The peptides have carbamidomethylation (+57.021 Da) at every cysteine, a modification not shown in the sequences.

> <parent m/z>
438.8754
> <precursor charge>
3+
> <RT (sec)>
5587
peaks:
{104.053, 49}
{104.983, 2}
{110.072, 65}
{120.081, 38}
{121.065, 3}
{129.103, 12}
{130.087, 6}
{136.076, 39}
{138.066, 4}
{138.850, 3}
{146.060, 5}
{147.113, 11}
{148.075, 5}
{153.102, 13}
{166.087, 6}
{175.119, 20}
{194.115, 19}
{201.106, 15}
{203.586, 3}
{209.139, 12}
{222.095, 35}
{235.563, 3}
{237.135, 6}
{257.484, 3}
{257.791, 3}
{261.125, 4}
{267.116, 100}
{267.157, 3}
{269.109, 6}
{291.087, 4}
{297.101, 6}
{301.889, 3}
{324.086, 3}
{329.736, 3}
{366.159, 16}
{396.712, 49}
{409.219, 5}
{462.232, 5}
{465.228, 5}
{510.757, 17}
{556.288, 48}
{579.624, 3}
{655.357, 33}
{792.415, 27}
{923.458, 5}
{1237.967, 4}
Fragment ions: 175.12 is y1+ +R | 409.22 is y3+ +AY | 556.29 is y4+ +F | 655.36 is y5+ +V | 792.42 is y6+ +H | 396.71 is y6++ | 923.46 is y7+ +M | 462.23 is y7++ | 510.76 is y8++ +P | 267.12 is a2+ | 209.14 is HV-CO internal | 237.14 is HV internal | 261.13 is YP internal | 269.11 is MH internal | 366.16 is PMH internal | 465.23 is PMHV internal | 104.05 is immonium M | 110.07 is immonium H | 120.08 is immonium F | 136.08 is immonium Y
Sequences that fit: {"MYPMHVFAYR": "99%"}
Mods: none
Elemental formula: C62H87N15O13S2
Theoretical neutral mass: 1313.6049 Da
Mass error: -0.4 ppm
Bonds covered: 7 of 9
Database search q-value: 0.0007
Protein's organism: Mus musculus
Observed mass: 1313.604 Da
Order not fixed by the main ion series: M1-Y2, A8-Y9

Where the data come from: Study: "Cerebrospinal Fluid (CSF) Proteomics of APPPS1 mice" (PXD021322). organism=Mus musculus. The study explores proteome changes in the cerebrospinal fluid of APPPS1 transgenic mice, a model of β-amyloidosis, across age and disease. The aim is to relate cerebrospinal fluid protein changes to disease-state microglia signatures. 5 µL CSF denatured in urea/thiourea, reduced with DTT, alkylated with IAA, digested with LysC and trypsin, desalted on C18 StageTips; label-free 270 min nanoLC on 50 cm PepMap C18, Q Exactive top-10 DDA, two technical replicates. Sample details: material: cerebrospinal fluid; time: adult. Proteolysis: trypsin. Spectra from Q Exactive, fragmentation method HCD.